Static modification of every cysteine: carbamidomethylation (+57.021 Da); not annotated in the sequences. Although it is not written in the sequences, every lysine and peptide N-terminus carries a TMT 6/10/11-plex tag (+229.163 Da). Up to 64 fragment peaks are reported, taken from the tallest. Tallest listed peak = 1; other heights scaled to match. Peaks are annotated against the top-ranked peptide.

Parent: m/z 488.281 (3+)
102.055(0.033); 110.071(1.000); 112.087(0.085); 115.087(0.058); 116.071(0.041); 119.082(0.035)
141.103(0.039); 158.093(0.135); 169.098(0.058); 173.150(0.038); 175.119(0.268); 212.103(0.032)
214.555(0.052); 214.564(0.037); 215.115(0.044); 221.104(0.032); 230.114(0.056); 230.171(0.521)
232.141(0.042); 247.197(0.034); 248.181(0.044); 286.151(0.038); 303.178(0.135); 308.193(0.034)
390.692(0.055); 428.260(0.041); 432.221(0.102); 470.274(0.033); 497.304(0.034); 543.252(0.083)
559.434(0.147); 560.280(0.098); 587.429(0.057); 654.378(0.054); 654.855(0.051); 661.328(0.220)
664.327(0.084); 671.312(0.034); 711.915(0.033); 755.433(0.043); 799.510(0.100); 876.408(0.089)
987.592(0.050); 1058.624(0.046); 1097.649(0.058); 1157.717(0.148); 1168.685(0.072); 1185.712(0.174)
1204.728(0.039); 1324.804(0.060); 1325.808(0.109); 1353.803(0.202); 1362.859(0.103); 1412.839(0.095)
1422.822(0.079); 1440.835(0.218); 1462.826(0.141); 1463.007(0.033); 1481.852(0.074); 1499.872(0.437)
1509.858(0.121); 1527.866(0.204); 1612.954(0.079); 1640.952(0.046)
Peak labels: [(175.119, "y1"), (664.327, "y6"), (876.408, "y8"), (587.429, "b1"), (799.510, "b3"), (987.592, "b5"), (1058.624, "b6"), (158.093, "y1-NH3"), (286.151, "y2-H2O"), (230.114, "y4-NH3++"), (559.434, "a1"), (1462.826, "parent"), (102.055, "immonium E"), (112.087, "immonium R-NH3"), (230.171, "tag ion")]
Likeliest peptide: KPDSTATER
Reliability: 98%
Molecular formula: C56[13C]8H109N15[15N]2O21
Explained intensity: 27%
From protein: Serum response factor-binding protein 1 (SRFBP1, Q8NEF9)
Residues: 90-98
Neutral mass: 1461.821 Da
Residues the ladder does not order: P2-D3, S4-T5, T7-E8

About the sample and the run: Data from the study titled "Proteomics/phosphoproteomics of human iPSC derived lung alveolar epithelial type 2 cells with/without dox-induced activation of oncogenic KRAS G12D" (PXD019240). Sample from Homo sapiens. Sample details: strain: iPSC line with NKX2-1 GFP and SFTPC tdTomato reporters; material: iPSC-derived alveolar epithelial type 2 cells; genotype: doxycycline-inducible KRAS G12D in AAVS1; extract: whole proteome; tmt mix: doxycycline vs vehicle. Peptides were generated by digestion with trypsin. Spectra were acquired on Q Exactive HF-X. Note that fragments of known charge are reported as if singly charged.